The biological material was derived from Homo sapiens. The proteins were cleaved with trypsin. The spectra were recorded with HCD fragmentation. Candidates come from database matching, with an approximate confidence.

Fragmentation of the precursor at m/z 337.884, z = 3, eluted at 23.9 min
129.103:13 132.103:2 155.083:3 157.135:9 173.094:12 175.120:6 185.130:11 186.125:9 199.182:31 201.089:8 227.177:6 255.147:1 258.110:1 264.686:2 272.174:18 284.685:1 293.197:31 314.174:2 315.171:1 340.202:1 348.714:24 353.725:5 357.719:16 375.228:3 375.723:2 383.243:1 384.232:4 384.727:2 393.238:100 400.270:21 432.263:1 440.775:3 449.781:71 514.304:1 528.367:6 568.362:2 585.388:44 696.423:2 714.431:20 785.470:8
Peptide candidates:
1) LLAEGKKPR (confident)
PTMs: none | Elemental formula: C45H82N14O12 | Monoisotopic mass: 1010.6237 Da | Share of listed intensity explained: 94% | Backbone bonds with an ion: 8 of 8 | Source protein: G protein-activated inward rectifier potassium channel 4 (KCNJ5, P48544) | Location: 42-50 | Neutral mass: 1010.630 Da | Order taken from the database: none
Peak labels: 175.120 y1 | 272.174 y2 | 400.270 y3 | 528.367 y4 | 264.686 y4^2 | 585.388 y5 | 293.197 y5^2 | 714.431 y6 | 357.719 y6^2 | 785.470 y7 | 393.238 y7^2 | 449.781 y8^2 | 227.177 b2 | 255.147 y2-NH3 | 383.243 y3-NH3 | 568.362 y5-NH3 | 284.685 y5-NH3^2 | 696.423 y6-H2O | 348.714 y6-H2O^2 | 384.232 y7-H2O^2 | 384.727 y7-NH3^2 | 440.775 y8-H2O^2 | 199.182 a2 | 157.135 internal-LA-CO | 173.094 internal-AE-CO | 185.130 internal-LA | 186.125 internal-GK | 201.089 internal-AE | 258.110 internal-AEG | 314.174 internal-LAE | 315.171 internal-EGK